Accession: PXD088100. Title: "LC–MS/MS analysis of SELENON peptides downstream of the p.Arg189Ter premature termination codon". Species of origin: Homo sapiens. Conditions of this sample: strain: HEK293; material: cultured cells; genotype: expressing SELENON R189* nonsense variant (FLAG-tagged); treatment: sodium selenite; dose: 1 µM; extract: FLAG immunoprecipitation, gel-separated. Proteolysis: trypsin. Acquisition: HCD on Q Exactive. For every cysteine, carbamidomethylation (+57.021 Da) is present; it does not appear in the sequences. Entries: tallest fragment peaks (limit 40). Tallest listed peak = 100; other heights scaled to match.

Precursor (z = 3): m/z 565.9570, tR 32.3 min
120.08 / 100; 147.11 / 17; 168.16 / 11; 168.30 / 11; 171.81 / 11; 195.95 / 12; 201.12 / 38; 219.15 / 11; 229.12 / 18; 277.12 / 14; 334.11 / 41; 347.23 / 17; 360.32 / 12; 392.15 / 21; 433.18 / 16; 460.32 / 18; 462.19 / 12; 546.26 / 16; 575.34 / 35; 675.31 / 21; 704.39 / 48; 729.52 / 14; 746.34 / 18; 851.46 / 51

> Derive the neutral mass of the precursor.
Take the m/z, subtract 1.00728, multiply what remains by 3, and you get 1694.849 Da.

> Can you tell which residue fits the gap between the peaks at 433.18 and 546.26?
Here the gap is 113.08, a match for leucine or isoleucine (L/I) with its residue mass of 113.08.

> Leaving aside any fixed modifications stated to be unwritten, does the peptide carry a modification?
Yes, this peptide carries oxidation on M3.

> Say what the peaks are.
120.08 imm(F)
147.11 y1
201.12 internal-LS
229.12 internal-DL
277.12 internal-FE
334.11 b3
347.23 y3
392.15 internal-FED
433.18 b4
460.32 y4
546.26 b5
575.34 y5
675.31 b6
704.39 y6
746.34 b7
851.46 y7

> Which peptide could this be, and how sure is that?
1) ADM[+15.9949]VIEAVFEDLSLK: near certain, 99%

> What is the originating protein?
Trifunctional enzyme subunit alpha, mitochondrial (HADHA, P40939), residues 441 to 455.